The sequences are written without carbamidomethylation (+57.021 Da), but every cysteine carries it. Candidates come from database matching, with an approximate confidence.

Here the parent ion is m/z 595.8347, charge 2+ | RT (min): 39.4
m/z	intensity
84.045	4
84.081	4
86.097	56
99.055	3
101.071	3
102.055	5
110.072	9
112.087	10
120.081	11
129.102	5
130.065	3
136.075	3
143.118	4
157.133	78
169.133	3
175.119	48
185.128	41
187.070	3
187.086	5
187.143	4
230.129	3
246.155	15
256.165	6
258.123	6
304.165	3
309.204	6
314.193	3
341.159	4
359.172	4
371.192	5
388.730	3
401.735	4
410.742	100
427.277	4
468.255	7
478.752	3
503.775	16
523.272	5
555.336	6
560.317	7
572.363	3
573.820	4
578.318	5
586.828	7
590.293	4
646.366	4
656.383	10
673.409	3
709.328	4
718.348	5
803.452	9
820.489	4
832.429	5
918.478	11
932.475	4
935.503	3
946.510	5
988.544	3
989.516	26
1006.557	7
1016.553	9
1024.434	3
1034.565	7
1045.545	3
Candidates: {"AIADFTQIRR": "confident"}
Calculated mass: 1189.6568 Da; Share of listed intensity explained: 75%; Cleavages seen: 7 of 9; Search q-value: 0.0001; Precursor neutral mass: 1189.655 Da; Residues whose order the peaks leave open: Q7-R9
What each peak is:
84.045	4	Imm-Q-NH3
84.081	4	n/a
86.097	56	Imm-L/I
99.055	3	n/a
101.071	3	Imm-Q
102.055	5	n/a
110.072	9	n/a
112.087	10	Imm-R-NH3
120.081	11	Imm-F
129.102	5	n/a
130.065	3	n/a
136.075	3	n/a
143.118	4	n/a
157.133	78	a2+
169.133	3	n/a
175.119	48	y1+
185.128	41	b2+
187.070	3	int. AD
187.086	5	n/a
187.143	4	n/a
230.129	3	n/a
246.155	15	n/a
256.165	6	b3+
258.123	6	n/a
304.165	3	n/a
309.204	6	n/a
314.193	3	y2-NH3+
341.159	4	n/a
359.172	4	n/a
371.192	5	b4+
388.730	3	n/a
401.735	4	y6-H2O++
410.742	100	y6++
427.277	4	y3-NH3+
468.255	7	y7++
478.752	3	n/a
503.775	16	y8++
523.272	5	n/a
555.336	6	y4-NH3+
560.317	7	y9++
572.363	3	y4+
573.820	4	n/a
578.318	5	n/a
586.828	7	precursor-H2O++
590.293	4	n/a
646.366	4	n/a
656.383	10	y5-NH3+
673.409	3	y5+
709.328	4	n/a
718.348	5	n/a
803.452	9	y6-NH3+
820.489	4	n/a
832.429	5	n/a
918.478	11	y7-NH3+
932.475	4	n/a
935.503	3	y7+
946.510	5	n/a
988.544	3	n/a
989.516	26	y8-NH3+
1006.557	7	n/a
1016.553	9	b9+
1024.434	3	n/a
1034.565	7	n/a
1045.545	3	n/a

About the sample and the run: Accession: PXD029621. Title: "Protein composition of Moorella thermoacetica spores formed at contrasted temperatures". Source organism: Moorella thermoacetica ATCC 39073. Conditions of this sample: strain: ATCC 39073; material: spores; treatment: sporulation at 55 °C; medium: meat liver agar; extract: total spore protein extract. Proteolytic enzyme: trypsin. Spectra were acquired by HCD fragmentation; the instrument was Exactive Plus.